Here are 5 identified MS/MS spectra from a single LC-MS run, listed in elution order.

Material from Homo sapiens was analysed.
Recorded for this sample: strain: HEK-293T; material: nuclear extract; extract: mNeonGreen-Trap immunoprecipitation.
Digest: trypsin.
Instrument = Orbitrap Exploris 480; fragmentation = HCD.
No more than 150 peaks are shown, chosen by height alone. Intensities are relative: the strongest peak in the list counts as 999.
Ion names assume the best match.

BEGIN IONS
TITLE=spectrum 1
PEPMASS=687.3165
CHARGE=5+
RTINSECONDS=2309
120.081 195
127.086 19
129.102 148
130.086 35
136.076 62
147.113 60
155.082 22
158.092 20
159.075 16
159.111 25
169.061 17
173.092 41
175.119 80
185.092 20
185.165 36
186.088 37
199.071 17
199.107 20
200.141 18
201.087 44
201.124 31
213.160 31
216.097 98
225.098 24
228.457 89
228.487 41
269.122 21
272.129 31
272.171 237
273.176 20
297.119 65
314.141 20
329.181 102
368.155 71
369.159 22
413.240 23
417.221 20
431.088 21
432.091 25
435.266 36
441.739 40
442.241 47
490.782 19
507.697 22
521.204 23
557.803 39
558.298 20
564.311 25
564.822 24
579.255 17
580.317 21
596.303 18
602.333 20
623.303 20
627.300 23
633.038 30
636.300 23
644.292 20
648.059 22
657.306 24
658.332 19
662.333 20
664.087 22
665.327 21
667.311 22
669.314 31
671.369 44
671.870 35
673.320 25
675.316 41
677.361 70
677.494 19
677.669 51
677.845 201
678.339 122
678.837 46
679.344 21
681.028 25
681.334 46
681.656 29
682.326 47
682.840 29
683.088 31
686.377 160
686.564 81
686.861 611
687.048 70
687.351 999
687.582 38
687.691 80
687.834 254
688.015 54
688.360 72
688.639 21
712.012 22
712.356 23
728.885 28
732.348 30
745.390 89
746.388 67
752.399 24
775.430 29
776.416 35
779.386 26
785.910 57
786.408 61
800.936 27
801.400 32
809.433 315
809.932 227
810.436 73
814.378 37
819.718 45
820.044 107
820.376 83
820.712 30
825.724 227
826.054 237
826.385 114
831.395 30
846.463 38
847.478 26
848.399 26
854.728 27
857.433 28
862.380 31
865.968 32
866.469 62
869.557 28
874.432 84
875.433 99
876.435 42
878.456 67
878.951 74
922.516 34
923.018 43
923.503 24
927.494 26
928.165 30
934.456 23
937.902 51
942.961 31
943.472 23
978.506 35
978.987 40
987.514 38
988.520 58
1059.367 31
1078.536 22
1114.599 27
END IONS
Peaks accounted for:
imm F	120.081
y1-NH3	158.092
y1	175.119
y7++	435.266
y8-H2O++	490.782
b10-H2O++	521.204
y9++	564.311
y11++	671.369
y11++ isotope	671.870
y12++	728.885
y13++	785.910
y13++ isotope	786.408
y15++	878.456
y15++ isotope	878.951
y16-NH3++	934.456
y16++	942.961
y17++	978.506
y19++	1078.536
Call: DSSHNSTNSEFAAEAEGQNDTIEEPNKVQKR 90%
Likely co-fragmented peptide: QGGAALEGSALANGR, 2+, precursor 686.35. Ions: b2 186.088, y4 417.221, y8 745.390, y9 874.432, y10 987.514

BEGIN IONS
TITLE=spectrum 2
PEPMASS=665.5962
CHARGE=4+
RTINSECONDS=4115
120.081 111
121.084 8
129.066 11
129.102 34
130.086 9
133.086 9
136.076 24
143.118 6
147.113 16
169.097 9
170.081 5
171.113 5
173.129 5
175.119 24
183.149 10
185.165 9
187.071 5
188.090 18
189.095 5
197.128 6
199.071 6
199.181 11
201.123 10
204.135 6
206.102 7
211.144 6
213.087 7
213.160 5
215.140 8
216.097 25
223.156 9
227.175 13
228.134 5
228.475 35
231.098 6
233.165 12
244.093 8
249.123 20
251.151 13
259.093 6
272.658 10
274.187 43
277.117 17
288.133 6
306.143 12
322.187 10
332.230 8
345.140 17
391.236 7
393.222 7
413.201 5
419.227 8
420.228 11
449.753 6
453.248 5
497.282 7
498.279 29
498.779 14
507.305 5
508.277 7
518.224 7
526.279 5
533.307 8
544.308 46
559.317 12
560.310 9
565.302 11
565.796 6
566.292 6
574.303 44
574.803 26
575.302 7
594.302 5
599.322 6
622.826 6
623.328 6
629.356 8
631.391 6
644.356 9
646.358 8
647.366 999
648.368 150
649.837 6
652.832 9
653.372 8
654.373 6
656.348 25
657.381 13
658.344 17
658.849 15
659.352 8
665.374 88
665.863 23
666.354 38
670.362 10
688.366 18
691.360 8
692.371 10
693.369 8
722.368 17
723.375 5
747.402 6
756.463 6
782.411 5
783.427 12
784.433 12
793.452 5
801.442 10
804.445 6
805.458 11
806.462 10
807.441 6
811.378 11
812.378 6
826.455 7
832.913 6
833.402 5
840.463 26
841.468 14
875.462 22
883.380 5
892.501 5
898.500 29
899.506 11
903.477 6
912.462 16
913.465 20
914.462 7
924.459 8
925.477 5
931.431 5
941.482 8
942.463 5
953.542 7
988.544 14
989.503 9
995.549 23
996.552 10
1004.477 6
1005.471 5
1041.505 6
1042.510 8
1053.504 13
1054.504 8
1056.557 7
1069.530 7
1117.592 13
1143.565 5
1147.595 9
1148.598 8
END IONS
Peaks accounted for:
imm F	120.081
imm F isotope	121.084
y1	175.119
a2	223.156
b2	251.151
y2	274.187
internal AFS-H2O	288.133
internal AFS	306.143
y8++	449.753
b4	497.282
y9++	498.279
y9++ isotope	498.779
b9-H2O++	508.277
internal PAFSD	518.224
y5	559.317
b10-H2O++	565.302
b10-NH3++	565.796
y21++++	566.292
b10++	574.303
b10++ isotope	574.803
b10++ 2nd isotope	575.302
b11++	622.826
b11++ isotope	623.328
b12-NH3++	649.837
b12++	658.344
b12++ isotope	658.849
b12++ 2nd isotope	659.352
y6	688.366
y7-H2O	783.427
y7	801.442
b7	804.445
b15++	832.913
y8	898.500
y8 isotope	899.506
y9	995.549
y9 isotope	996.552
b19-NH3++	1042.510
b10	1147.595
b10 isotope	1148.598
Call: HLFVHIGQTNPAFSDPPLEAVDVR 90%

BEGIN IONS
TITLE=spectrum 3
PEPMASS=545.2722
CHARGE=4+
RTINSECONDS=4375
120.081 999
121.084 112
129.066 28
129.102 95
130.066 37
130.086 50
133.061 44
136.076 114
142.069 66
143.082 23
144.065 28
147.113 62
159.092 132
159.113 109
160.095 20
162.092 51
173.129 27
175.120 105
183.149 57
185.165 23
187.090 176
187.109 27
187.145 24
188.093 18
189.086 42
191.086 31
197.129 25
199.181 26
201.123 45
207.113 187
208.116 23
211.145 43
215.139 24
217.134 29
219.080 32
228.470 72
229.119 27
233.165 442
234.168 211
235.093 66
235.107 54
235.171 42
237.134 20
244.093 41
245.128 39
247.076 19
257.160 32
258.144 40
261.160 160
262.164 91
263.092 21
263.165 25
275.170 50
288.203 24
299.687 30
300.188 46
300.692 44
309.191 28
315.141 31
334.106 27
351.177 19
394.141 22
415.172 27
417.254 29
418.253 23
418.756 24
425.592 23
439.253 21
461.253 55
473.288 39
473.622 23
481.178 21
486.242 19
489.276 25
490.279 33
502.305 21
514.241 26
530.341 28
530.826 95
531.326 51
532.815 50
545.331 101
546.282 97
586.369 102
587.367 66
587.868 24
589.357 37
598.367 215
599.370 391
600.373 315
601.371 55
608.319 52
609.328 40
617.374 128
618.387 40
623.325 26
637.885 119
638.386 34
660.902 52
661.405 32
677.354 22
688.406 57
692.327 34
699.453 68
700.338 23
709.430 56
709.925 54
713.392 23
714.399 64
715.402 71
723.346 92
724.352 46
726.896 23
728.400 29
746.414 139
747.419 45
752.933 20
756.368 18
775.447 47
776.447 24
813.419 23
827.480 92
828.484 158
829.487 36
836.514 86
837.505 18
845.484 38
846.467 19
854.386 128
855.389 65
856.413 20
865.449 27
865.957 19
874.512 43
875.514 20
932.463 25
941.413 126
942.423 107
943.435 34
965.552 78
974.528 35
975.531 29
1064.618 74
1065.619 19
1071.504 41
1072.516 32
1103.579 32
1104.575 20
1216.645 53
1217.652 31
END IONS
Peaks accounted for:
y1-H2O	129.102
y1-NH3	130.086
imm Y	136.076
y1	147.113
a2	235.093
y4-NH3++	257.160
b2	263.092
y5-H2O++	300.188
y5++	309.191
y3	417.254
y4	530.341
y5-H2O	599.370
y5-H2O isotope	600.373
y5-H2O 2nd isotope	601.371
y5	617.374
y12++	726.896
y6-H2O	728.400
y6	746.414
y6 isotope	747.419
y7-H2O	827.480
y7	845.484
y14++	865.449
y14++ isotope	865.957
y8	974.528
y8 isotope	975.531
y9	1103.579
y9 isotope	1104.575
y10	1216.645
y10 isotope	1217.652
Call: MMSVYNHVLEEVESLNRK 99%
Likely co-fragmented peptide: FSMDFWQK, 2+, precursor 544.75. Ions: b2 235.107, y2 275.170, y3 461.253, b4 481.178, y4 608.319, y5 723.346, y6 854.386, y7 941.413

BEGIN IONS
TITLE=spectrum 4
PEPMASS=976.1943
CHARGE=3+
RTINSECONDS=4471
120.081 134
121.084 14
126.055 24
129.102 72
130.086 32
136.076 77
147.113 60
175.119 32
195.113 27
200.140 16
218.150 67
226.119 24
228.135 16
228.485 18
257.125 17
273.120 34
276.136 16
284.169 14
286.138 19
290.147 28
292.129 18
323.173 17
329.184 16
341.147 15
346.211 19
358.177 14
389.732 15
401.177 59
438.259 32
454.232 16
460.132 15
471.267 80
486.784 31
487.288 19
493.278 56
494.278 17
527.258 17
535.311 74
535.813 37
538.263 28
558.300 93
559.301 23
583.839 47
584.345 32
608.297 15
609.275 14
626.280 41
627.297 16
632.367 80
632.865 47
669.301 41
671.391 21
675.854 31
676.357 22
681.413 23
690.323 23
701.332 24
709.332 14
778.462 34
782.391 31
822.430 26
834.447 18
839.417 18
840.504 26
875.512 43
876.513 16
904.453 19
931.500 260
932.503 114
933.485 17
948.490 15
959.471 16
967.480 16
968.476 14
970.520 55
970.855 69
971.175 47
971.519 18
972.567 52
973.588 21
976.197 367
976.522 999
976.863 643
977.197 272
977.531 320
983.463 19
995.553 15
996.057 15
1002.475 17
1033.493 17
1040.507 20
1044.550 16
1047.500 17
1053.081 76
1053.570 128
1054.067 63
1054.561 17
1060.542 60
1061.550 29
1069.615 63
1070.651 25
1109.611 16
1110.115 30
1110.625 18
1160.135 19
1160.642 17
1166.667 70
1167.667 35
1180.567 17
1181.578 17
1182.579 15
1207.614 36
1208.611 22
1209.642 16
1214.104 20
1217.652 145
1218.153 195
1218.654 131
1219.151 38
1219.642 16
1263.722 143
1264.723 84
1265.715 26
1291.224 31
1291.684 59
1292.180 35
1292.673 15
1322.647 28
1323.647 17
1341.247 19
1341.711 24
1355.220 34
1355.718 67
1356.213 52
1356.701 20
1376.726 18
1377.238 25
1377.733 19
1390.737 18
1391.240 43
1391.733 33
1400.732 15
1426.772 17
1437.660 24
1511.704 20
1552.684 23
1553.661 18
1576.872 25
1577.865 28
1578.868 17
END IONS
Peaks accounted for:
imm F	120.081
imm F isotope	121.084
y1-H2O	129.102
y1-NH3	130.086
y1	147.113
b3-H2O++	175.119
y2-H2O	200.140
y2	218.150
internal GID	286.138
y3-NH3	329.184
y3	346.211
y4	493.278
y4 isotope	494.278
y5	608.297
y12++	675.854
y12++ isotope	676.357
y7	822.430
b8	840.504
prec-NH3+++	970.520
prec-NH3+++ isotope	970.855
prec+++	976.197
b19++	995.553
b19++ isotope	996.057
b20-NH3++	1044.550
b20++	1053.081
b21++	1109.611
b21++ isotope	1110.115
b21++ 2nd isotope	1110.625
b22++	1160.135
b22++ isotope	1160.642
b23++	1217.652
b23++ isotope	1218.153
b23++ 2nd isotope	1218.654
b23++ 3rd isotope	1219.151
b25++	1355.220
b25++ isotope	1355.718
b25++ 2nd isotope	1356.213
y26-H2O++	1376.726
y26-H2O++ isotope	1377.238
y26-H2O++ 2nd isotope	1377.733
b26++	1390.737
b26++ isotope	1391.240
b26++ 2nd isotope	1391.733
b15	1576.872
b15 isotope	1577.865
b15 2nd isotope	1578.868
Call: RIPSIVSSPLNSPLDRSGIDITDFQAK 90%

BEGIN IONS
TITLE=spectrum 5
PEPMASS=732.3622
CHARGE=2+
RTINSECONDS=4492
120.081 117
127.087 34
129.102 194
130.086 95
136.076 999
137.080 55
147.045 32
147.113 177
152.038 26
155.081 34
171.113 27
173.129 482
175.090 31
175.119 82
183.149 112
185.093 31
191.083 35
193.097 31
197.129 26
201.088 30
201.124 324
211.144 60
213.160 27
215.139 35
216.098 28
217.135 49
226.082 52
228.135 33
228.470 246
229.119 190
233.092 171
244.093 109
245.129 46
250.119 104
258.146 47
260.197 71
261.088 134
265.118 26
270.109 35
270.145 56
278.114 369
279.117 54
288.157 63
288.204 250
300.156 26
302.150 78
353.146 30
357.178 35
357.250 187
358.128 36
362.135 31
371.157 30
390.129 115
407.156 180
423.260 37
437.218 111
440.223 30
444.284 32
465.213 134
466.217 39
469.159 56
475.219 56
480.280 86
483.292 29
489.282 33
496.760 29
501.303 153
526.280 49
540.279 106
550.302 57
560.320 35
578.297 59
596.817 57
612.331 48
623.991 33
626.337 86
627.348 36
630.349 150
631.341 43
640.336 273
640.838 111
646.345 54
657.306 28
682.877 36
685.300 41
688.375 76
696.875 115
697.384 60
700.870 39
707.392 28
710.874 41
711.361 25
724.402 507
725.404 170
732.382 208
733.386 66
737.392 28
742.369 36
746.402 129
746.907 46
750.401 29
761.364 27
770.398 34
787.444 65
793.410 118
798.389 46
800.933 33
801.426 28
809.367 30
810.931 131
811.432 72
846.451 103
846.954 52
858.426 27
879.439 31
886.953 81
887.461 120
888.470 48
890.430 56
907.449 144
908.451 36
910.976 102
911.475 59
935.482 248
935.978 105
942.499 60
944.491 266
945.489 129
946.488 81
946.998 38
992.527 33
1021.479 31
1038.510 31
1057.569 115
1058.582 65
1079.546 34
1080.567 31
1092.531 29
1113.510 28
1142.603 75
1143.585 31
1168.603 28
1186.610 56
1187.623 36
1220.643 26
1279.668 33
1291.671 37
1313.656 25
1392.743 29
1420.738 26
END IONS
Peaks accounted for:
imm F	120.081
y1-H2O	129.102
y1-NH3	130.086
imm Y	136.076
imm Y isotope	137.080
y1	147.113
a2	250.119
y2	260.197
b2-NH3	261.088
b2	278.114
b2 isotope	279.117
internal ELG	300.156
internal PFG	302.150
internal NEL	357.178
b3-NH3	390.129
b3	407.156
y3	423.260
internal GYPF	465.213
internal GYPF isotope	466.217
y4	480.280
internal PFGYL	578.297
y6	724.402
y6 isotope	725.404
y7	887.461
y7 isotope	888.470
y8	944.491
y8 isotope	945.489
y8 2nd isotope	946.488
y9	1057.569
y10-H2O	1168.603
y10	1186.610
y10 isotope	1187.623
Call: YNELGYPFGYLK 99%